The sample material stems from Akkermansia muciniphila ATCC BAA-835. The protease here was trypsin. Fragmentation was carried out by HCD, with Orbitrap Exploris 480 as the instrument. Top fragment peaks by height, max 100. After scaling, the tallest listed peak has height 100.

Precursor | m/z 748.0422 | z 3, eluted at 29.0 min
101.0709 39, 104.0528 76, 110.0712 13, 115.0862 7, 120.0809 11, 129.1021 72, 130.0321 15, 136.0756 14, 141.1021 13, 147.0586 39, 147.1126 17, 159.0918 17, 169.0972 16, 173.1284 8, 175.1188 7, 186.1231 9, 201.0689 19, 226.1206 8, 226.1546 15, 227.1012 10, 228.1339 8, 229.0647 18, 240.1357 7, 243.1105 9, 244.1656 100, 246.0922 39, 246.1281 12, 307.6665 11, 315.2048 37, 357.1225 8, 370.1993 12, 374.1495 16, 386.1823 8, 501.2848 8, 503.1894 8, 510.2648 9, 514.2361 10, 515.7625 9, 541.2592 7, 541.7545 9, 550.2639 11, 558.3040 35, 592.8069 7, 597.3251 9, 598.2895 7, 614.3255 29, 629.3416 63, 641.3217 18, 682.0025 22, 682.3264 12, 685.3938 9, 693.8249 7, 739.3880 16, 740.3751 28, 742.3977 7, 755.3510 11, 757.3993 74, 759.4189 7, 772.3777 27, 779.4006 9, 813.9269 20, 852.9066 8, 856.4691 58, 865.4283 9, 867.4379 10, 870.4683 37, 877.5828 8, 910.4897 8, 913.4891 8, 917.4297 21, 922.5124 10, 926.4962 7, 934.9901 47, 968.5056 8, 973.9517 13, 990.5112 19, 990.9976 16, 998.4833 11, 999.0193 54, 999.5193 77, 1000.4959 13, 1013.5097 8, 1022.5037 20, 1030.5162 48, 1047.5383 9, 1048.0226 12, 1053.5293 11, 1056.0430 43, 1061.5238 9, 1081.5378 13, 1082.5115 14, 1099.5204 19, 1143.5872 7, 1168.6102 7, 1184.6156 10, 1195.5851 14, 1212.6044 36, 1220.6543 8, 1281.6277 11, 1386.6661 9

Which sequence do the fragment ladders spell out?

The precursor at m/z 748.0422 with charge 3+ has a neutral mass of 2241.105 Da.

Here is the y series, read from the C-terminus and starting from water plus a proton (19.018):
y1 147.1126: +128.0948 = K
y2 244.1656: +97.0530 = P
y3 315.2048: +71.0392 = A
y4 501.2848: +186.0800 = W
y5 558.3040: +57.0192 = G
y6 629.3416: +71.0376 = A
y7 757.3993: +128.0577 = Q
y8 856.4691: +99.0698 = V
y? 1030.5162: +174.0471 = tentatively A + C, or S + S, order unknown
Going from the last y ion to the whole peptide (MH+): 1211.60 = a stretch of undetermined residues

The b ladder begins at 1.007 (a proton) and is read from the N-terminus:
b2 246.0922: +245.0849 = tentatively M + N, order unknown
b3 374.1495: +128.0573 = Q
b4 503.1894: +129.0399 = E
b6 772.3777: +269.1883 = tentatively L/I + R, order unknown
b8 998.4833: +226.1056 = tentatively E + P, order unknown
b9 1099.5204: +101.0371 = T
b10 1212.6044: +113.0840 = L/I
b? 1386.6661: +174.0617 = tentatively A + C, or S + S, order unknown

These singly charged ions give only part of the sequence: [245.0849 Da]QE[269.1883 Da][226.1056 Da]TL[174.0617 Da]VQAGWAPK. L is written for L/I.

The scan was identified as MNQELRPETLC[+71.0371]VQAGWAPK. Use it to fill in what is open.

245.0849: MN, 245.083 by calculation
269.1883: LR, 269.185 by calculation
226.1056: PE, 226.095 by calculation
174.0617: C[+71.0371], 174.046 by calculation
Peptide mass: 2241.103 Da (calculated).

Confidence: 90%
Assigned peaks: 147.11 y1, 244.17 y2, 315.20 y3, 501.28 y4, 558.30 y5, 629.34 y6, 757.40 y7, 856.47 y8, 1030.52 y9, 515.76 y9++, 813.93 y14++, 870.47 y15++, 934.99 y16++, 999.02 y17++, 1056.04 y18++, 246.09 b2, 374.15 b3, 503.19 b4, 772.38 b6, 998.48 b8, 1099.52 b9, 550.26 b9++, 1212.60 b10, 1386.67 b11, 693.82 b11++, 129.10 y1-H2O, 226.15 y2-H2O, 740.38 y7-NH3, 990.51 y17-NH3++, 229.06 b2-NH3, 357.12 b3-NH3, 755.35 b6-NH3, 541.26 b9-H2O++, 541.75 b9-NH3++, 1195.59 b10-NH3, 598.29 b10-NH3++, 1184.62 a10, 141.10 AP-CO internal, 169.10 AP internal, 227.10 PE internal, 228.13 VQ internal, 243.11 NQ internal, 386.18 AGWA internal, 101.07 Q immonium, 104.05 M immonium, 159.09 W immonium, 999.52 y17++ 13C